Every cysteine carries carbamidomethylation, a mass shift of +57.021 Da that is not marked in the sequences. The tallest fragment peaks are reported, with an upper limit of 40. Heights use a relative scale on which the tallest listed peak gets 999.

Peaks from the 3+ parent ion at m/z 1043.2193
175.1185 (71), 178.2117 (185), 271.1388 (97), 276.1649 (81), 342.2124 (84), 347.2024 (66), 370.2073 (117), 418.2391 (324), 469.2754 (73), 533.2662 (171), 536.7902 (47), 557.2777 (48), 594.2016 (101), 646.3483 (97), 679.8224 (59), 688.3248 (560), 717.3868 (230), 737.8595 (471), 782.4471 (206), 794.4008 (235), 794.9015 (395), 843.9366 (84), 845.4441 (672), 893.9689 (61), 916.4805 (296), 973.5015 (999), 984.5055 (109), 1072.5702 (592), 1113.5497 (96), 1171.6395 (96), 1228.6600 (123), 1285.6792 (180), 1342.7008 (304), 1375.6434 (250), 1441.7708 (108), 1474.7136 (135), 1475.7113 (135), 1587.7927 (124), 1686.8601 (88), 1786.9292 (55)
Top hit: AAALDRLASDEFDVLVVGGGVVGAGAALDAATR, probability 0.99
Modified residues: none
Molecular formula: C135H223N39O46
Calculated monoisotopic mass: 3126.6309 Da
Share of listed intensity explained: 91%
Bonds covered: 22 of 32
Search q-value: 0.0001
Neutral mass: 3126.636 Da
Peaks accounted for: 175.1185 y1, 271.1388 int VGGG, 276.1649 y2, 347.2024 y3, 418.2391 y4, 533.2662 y5, 536.7902 y12^2, 557.2777 b11^2, 646.3483 y6, 688.3248 b13^2, 717.3868 y7, 737.8595 b14^2, 782.4471 b8, 794.4008 b15^2, 794.9015 b15^2 isotope, 843.9366 b16^2, 845.4441 y9, 916.4805 y10, 973.5015 y11, 984.5055 b10, 1072.5702 y12, 1113.5497 b11, 1171.6395 y13, 1228.6600 y14, 1285.6792 y15, 1342.7008 y16, 1375.6434 b13, 1441.7708 y17, 1474.7136 b14, 1475.7113 b14 isotope, 1587.7927 b15, 1686.8601 b16

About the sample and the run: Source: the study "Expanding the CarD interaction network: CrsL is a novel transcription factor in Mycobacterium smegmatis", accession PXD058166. Organism of origin: Mycolicibacterium smegmatis. The sample: material: cells; genotype: ApeB-FLAG; treatment: anhydrotetracycline induction; dose: 10 ng/mL anhydrotetracycline; time: stationary phase (24 h); medium: Middlebrook 7H9 with 0.2% glycerol and 0.05% Tween 80; extract: anti-FLAG immunoprecipitation eluate. The protease here was trypsin. Tandem mass spectra were obtained on Orbitrap Fusion Lumos by means of HCD fragmentation.